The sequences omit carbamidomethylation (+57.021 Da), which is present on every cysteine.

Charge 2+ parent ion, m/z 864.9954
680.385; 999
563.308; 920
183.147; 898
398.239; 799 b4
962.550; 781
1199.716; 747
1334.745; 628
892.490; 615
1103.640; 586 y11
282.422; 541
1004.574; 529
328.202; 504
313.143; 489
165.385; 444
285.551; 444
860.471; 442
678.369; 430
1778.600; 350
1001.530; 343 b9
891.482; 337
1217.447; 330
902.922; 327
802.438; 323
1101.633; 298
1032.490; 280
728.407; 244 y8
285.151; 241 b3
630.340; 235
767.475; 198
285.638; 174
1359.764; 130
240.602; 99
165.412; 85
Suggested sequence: VANLVEYLVGPLGSGLK
Est. probability: 90%
Modified residues: none | Molecular formula: C80H133N19O23 | Monoisotopic mass: 1727.9822 Da | Error: -3.4 ppm | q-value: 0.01 | Residues the ladder does not order: V1-N3, V5-E6, Y7-V9, G10-K17

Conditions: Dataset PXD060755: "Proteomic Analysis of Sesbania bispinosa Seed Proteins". Sample details: organism: Sesbania bispinosa; material: seed; extract: Tris-HCl buffer extract, ammonium sulfate precipitated, SDS-PAGE in-gel tryptic digest. Cleaved with trypsin. Instrument used: 6540 Q-TOF LC/MS.